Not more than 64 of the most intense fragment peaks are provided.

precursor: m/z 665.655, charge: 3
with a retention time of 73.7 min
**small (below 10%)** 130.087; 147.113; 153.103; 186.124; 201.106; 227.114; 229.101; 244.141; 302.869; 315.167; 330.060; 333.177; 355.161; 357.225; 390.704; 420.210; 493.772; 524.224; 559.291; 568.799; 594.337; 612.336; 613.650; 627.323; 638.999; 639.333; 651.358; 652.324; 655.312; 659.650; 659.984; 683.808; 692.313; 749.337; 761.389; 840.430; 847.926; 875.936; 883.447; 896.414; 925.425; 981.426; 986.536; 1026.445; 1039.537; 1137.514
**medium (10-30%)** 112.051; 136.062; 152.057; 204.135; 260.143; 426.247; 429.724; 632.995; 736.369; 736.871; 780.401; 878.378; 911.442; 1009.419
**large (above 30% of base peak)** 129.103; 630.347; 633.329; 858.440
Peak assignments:
129.103	y1-H2O+
858.440	y8+
633.329	parent-H3PO4+++ M+1
630.347	y6+
632.995	parent-H3PO4+++
426.247	b4-H3PO4+
1009.419	b9+
204.135	y2+
878.378	b8+
736.871	y14++ M+1
736.369	y14++
911.442	b9-H3PO4+
429.724	y8++
260.143	internal MK
780.401	b8-H3PO4+
659.984	parent-NH3+++
229.101	internal PM
201.106	internal PM-CO
1039.537	b10-H3PO4+
147.113	y1+
524.224	b4+
420.210	y4+
981.426	a9+
1137.514	b10+
761.389	y7+
692.313	b6+
244.141	b2+
333.177	y3+
186.124	y2-H2O+
559.291	y10++
130.087	y1-NH3+
986.536	y9+
896.414	b16++
390.704	b8-H3PO4++
659.650	parent-H2O+++
227.114	b2-NH3+
840.430	y8-H2O+
749.337	b7+
568.799	b11-H3PO4++
493.772	y9++
357.225	b3+
655.312	internal PMPLSE
594.337	b6-H3PO4+
652.324	y12++
315.167	y3-H2O+
612.336	y6-H2O+
355.161	internal PAGE
875.936	b17-H3PO4++
651.358	b7-H3PO4+
Peptide: SRLS[+79.9663]PAGEMKPMPLSEGK (99%)
Theoretical neutral mass: 1993.9366 Da | Explained intensity: 87% | Cleavages seen: 14 of 17 | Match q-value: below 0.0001 | Organism: Homo sapiens | Residues whose order the peaks leave open: S1-R2, P5-A6, P13-L14

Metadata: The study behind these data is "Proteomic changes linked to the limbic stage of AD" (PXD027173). organism=Homo sapiens. Postmortem brain regions affected in the limbic stage of Alzheimer's disease (Braak III-IV) were compared with control brains by global proteomics, acetylation stoichiometry and phosphoproteomics. The regions are total hippocampus, CA1, entorhinal cortex and perirhinal cortex. Only 7 runs are deposited here, all from Alzheimer's disease tissue, mostly phosphoproteome runs. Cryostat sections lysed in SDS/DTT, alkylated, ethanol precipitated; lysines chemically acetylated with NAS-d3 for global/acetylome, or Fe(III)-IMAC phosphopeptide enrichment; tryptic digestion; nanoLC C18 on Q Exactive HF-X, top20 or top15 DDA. Recorded for this sample: material: brain tissue, entorhinal cortex; clinical group: Alzheimer's disease (Braak stage III-IV); extract: Fe(III)-IMAC phosphopeptide enrichment. Digestion of the proteins employed trypsin. Fragmentation method: HCD.